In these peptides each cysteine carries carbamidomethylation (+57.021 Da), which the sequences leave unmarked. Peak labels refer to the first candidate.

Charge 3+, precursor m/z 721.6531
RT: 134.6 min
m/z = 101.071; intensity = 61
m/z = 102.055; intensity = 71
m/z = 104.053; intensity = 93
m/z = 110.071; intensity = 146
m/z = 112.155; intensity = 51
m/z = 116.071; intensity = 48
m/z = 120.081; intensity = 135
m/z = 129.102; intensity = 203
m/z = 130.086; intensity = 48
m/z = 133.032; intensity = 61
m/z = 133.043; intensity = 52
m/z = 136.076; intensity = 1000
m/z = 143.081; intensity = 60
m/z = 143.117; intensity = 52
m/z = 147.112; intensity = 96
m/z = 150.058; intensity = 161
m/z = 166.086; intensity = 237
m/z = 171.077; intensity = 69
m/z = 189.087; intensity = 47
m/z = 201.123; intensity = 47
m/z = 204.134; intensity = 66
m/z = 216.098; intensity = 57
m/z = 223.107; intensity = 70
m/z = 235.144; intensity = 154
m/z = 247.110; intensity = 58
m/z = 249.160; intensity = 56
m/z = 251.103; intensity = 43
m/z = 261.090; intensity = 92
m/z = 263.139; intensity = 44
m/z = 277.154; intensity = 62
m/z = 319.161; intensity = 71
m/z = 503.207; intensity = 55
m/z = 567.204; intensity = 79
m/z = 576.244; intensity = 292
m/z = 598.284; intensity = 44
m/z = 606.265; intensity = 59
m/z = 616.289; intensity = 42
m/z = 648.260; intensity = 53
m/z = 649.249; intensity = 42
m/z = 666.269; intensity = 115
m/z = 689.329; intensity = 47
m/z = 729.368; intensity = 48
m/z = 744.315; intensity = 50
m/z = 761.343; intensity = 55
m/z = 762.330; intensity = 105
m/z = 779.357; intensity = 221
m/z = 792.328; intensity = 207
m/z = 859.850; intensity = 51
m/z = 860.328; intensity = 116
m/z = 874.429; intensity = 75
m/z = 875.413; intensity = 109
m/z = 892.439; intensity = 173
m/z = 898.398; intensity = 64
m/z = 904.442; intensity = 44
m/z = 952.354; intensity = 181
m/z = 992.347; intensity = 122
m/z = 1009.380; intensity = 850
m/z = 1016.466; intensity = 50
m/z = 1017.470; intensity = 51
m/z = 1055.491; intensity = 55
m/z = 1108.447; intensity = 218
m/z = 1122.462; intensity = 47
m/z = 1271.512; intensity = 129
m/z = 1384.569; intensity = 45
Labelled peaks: {"150.058": "y1 +M", "606.265": "y5", "792.328": "y7 +GE", "952.354": "y8 +C", "1009.380": "y9 +G", "1108.447": "y10 +V", "1271.512": "y11 +Y", "251.103": "b2 +YS", "567.204": "b5 +NSD", "666.269": "b6 +V", "779.357": "b7 +I", "892.439": "b8 +I", "1055.491": "b9 +Y", "261.090": "y2-H2O", "992.347": "y9-NH3", "648.260": "b6-H2O", "649.249": "b6-NH3", "761.343": "b7-H2O", "762.330": "b7-NH3", "874.429": "b8-H2O", "875.413": "b8-NH3", "223.107": "a2", "235.144": "YV-CO internal", "249.160": "IY-CO internal", "263.139": "YV internal", "277.154": "IY internal", "102.055": "imm(E)", "104.053": "imm(M)", "133.043": "imm(C(cam))", "136.076": "imm(Y)"}
Possible identities: {"YSNSDVIIYVGCGERGNEM": "near certain"}
Modifications: only the fixed ones | Elemental formula: C90H139N25O33S2 | Calculated monoisotopic mass: 2161.9409 Da | Explained intensity: 64% | Source protein: V-type proton ATPase catalytic subunit A (ATP6V1A, P38606) | Location: 266-284 | Measured neutral mass: 2161.937 Da | Termini: one end was not made by the enzyme

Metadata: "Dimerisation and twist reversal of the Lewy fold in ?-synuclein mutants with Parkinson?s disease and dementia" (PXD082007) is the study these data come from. The sample under study is from Homo sapiens. Recorded for this sample: material: brain; extract: sarkosyl-insoluble fraction; method: label-free LC-MS/MS, Q Exactive Plus. Peptides were produced with trypsin as the protease. Spectra were acquired by HCD fragmentation.